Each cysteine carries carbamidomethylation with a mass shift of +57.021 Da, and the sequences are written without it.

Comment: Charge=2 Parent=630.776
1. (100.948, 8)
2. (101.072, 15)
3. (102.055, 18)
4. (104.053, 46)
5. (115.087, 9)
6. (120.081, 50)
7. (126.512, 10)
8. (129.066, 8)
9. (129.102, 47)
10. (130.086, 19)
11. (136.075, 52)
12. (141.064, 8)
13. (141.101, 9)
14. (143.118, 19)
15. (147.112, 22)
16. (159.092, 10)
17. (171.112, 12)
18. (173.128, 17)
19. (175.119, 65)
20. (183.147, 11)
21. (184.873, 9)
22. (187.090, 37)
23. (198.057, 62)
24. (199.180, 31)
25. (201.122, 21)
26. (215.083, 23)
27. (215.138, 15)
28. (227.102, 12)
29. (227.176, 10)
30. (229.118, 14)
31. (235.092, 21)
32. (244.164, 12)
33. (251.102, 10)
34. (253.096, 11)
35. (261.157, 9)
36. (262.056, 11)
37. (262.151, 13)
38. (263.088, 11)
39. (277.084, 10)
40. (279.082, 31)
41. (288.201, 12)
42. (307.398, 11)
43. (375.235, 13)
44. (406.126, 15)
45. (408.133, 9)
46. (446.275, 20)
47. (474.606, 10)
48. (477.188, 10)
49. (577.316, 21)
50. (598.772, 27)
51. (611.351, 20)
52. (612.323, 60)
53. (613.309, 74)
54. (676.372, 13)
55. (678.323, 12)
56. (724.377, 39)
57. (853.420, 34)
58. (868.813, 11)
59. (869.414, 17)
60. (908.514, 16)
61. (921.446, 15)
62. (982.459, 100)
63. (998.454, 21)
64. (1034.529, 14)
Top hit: MM[Oxidation]EEFMALSR, probability 0.65 or M[Oxidation]MEEFMALSR, probability 0.35
The fragments leave the site open.
Observed mass: 1259.537 Da
Assignments for the first candidate: 175.119 = y1, 262.151 = y2, 375.235 = y3, 446.275 = y4, 577.316 = y5, 724.377 = y6, 853.420 = y7, 982.459 = y8, 279.082 = b2, 408.133 = b3, 215.083 = b2-CH4SO, 598.772 = precursor-CH4SO++, 406.126 = internal M[Oxidation]EE, 102.055 = imm E, 104.053 = imm M, 120.081 = imm F

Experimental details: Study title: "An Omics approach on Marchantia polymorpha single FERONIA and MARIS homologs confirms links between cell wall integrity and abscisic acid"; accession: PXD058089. Species sampled: Marchantia polymorpha. Recorded for this sample: run type: fraction series; material: thallus with rhizoids; pooled conditions: Tak-1, Tak-2, Mpfer-1, Mpmri-1; extract: strong cation exchange fractionation; fraction: SCX fraction 7. Protease: trypsin. The instrument was Q Exactive Plus, and the fragmentation method was HCD.